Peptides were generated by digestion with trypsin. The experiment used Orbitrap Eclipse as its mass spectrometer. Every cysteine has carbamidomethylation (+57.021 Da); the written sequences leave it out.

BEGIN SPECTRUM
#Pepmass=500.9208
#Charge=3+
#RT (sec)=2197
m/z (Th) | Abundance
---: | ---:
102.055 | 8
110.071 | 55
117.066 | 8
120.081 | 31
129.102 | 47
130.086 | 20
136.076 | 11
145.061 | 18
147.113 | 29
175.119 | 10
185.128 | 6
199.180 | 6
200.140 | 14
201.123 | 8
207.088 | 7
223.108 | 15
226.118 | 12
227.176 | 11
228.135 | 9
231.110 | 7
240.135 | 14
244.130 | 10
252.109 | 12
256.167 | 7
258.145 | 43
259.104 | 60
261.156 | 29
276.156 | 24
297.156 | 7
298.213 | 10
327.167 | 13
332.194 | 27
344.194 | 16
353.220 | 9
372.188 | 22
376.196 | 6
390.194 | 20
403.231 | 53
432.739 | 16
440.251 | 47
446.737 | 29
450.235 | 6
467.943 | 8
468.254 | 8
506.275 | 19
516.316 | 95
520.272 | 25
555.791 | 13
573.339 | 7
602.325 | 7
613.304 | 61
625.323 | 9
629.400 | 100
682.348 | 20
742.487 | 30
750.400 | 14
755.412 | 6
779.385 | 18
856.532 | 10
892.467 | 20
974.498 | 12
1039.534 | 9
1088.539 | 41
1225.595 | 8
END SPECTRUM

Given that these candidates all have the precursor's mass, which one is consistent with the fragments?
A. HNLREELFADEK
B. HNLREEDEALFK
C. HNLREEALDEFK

A - HNLREELFADEK.

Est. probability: 0.99
Marked peaks:
  147.11 y1
  276.16 y2
  625.32 y10^2+
  682.35 y11^2+
  252.11 b2
  779.39 b6
  390.19 b6^2+
  892.47 b7
  446.74 b7^2+
  1039.53 b8
  520.27 b8^2+
  555.79 b9^2+
  1225.60 b10
  613.30 b10^2+
  129.10 y1-H2O
  130.09 y1-NH3
  258.15 y2-H2O
  102.06 immonium E
  110.07 immonium H
  120.08 immonium F
Further peaks fit a co-eluting peptide: SGNLLLAANK, 2+, precursor 500.79. Ions: b2 145.06, b3 259.10, y2 261.16, y3 332.19, b4 372.19, y4 403.23, y5 516.32, y6 629.40, y7 742.49, y8 856.53